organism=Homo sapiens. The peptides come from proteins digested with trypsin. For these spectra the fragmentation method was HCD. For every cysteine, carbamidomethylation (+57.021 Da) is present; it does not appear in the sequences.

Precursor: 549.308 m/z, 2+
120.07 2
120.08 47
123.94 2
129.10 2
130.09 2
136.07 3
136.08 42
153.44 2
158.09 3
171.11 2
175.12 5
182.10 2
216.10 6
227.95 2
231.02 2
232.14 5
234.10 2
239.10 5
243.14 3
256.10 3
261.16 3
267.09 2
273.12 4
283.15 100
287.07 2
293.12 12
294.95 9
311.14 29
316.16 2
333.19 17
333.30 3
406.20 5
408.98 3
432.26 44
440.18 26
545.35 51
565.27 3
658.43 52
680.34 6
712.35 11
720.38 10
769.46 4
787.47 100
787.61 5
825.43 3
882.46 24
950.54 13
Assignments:
| m/z | ion |
|---|---|
| 175.12 | y1 |
| 232.14 | y2 |
| 333.19 | y3 |
| 432.26 | y4 |
| 545.35 | y5 |
| 658.43 | y6 |
| 787.47 | y7 |
| 950.54 | y8 |
| 311.14 | b2 |
| 440.18 | b3 |
| 158.09 | y1-NH3 |
| 316.16 | y3-NH3 |
| 769.46 | y7-H2O |
| 283.15 | a2 |
| 243.14 | int(EL) |
| 293.12 | int(YE) |
| 406.20 | int(YEL) |
| 120.08 | immonium F |
| 136.08 | immonium Y |
Top hit: FYELLVTGR
Probability correct: 99%
Theoretical neutral mass: 1096.5917 Da; Intensity explained: 82%; From protein: Histone-lysine N-methyltransferase SETD1B (SETD1B, Q9UPS6); Residues: 188-196; Organism: Homo sapiens